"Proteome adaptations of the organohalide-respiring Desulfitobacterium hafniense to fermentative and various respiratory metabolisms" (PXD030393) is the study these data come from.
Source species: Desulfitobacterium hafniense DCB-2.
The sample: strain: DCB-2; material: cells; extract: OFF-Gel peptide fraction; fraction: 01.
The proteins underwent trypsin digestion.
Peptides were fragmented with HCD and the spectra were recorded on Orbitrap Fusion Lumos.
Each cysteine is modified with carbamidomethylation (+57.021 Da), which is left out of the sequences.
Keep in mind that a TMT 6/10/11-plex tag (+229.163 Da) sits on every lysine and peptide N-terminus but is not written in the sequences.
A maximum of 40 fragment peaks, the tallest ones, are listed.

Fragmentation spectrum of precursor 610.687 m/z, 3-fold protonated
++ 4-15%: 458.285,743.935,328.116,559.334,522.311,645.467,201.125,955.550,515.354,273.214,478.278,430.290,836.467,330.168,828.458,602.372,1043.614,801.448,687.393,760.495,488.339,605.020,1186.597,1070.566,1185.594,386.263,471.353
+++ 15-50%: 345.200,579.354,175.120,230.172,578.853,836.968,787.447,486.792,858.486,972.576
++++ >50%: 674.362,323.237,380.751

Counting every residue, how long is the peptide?
12 residues in total.

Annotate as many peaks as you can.
175.12 -> y1, 645.47 -> y3, 323.24 -> y3++, 760.50 -> y4, 380.75 -> y4++, 972.58 -> y6, 486.79 -> y6++, 1043.61 -> y7, 522.31 -> y7++, 578.85 -> y8++, 345.20 -> b1, 458.29 -> b2, 559.33 -> b3, 674.36 -> b4, 787.45 -> b5, 858.49 -> b6, 1070.57 -> b8, 1185.59 -> b9, 515.35 -> y2-NH3, 955.55 -> y6-NH3, 478.28 -> y6-NH3++, 430.29 -> a2, 328.12 -> internal-PDD, 330.17 -> internal-LTD, 471.35 -> internal-LK, 230.17 -> intact tag, 579.35 -> y8++ M+1, 1186.60 -> b9 M+1

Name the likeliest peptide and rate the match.
DLTDLAPDDLKR - confident, 99%

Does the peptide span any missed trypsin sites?
No cut occurred after K11, so the count is 1.

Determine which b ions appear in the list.
b1, b2, b3, b4, b5, b6, b8 and b9.